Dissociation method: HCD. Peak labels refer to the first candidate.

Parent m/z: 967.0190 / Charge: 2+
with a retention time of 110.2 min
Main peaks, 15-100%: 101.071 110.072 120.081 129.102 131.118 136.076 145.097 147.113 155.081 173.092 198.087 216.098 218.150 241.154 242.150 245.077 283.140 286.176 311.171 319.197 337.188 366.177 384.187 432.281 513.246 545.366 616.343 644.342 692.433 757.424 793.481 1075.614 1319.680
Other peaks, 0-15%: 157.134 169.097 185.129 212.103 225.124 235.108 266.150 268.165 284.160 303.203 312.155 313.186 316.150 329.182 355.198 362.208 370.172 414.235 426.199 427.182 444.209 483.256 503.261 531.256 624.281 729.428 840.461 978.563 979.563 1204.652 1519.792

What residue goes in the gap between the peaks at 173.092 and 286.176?
The spacing comes out at 113.084. That corresponds to leucine or isoleucine (L/I), residue mass 113.084.

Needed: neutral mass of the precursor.
1932.023 Da, obtained as 2 × (m/z − 1.00728).

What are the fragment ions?
ion	m/z
Q immonium	101.07
F immonium	120.08
y1-H2O	129.10
a2	145.10
y1	147.11
b2-H2O	155.08
internal AI-CO	157.13
b2	173.09
internal AI	185.13
internal QS-H2O	198.09
internal PGG	212.10
internal QS	216.10
y2	218.15
internal IQ	242.15
internal DE	245.08
b3-H2O	268.17
internal PGGA	283.14
b3	286.18
internal IQS-H2O	311.17
internal AIQ	313.19
internal SLD	316.15
y3	319.20
internal IQS	329.18
internal TFL	362.21
internal PGGAT	384.19
b4	414.24
y4	432.28
internal QSLD	444.21
b5-H2O	483.26
internal PGGATF	531.26
y5	545.37
y6	692.43
y7	793.48
y10	978.56
y11	1075.61
y12	1204.65
y13	1319.68
y15	1519.79

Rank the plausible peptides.
TAIQSLDEPGGATFLLTAK
Conf.: confident

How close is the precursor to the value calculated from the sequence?
The m/z should be 967.0175 in theory, so the error is +1.6 ppm.